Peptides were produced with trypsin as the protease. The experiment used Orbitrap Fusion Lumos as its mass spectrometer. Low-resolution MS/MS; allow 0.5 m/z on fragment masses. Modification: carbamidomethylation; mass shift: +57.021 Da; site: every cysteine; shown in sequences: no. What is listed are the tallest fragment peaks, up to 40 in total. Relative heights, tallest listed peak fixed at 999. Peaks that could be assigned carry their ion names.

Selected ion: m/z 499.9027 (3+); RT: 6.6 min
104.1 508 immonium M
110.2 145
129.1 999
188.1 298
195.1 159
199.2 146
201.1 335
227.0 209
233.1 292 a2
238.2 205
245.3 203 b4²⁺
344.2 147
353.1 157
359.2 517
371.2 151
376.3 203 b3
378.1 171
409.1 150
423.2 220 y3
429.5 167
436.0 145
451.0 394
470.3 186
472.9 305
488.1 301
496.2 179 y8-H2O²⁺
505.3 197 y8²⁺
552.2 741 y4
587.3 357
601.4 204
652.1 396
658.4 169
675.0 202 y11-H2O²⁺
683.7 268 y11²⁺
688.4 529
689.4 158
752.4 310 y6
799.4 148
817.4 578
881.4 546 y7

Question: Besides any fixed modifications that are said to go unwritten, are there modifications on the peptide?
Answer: Yes. Present: oxidation on M11.

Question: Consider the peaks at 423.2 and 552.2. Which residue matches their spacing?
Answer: The peaks are 129.0 apart, matching glutamate (E) with residue mass 129.0.

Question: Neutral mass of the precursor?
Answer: 1496.686 Da, i.e. (m/z − 1.00728) × 3.

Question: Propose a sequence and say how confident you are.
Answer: MEDIKESIETM[Oxidation]R
Reliability: very high

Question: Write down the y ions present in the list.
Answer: y3, y4, y6, y7, y8 and y11.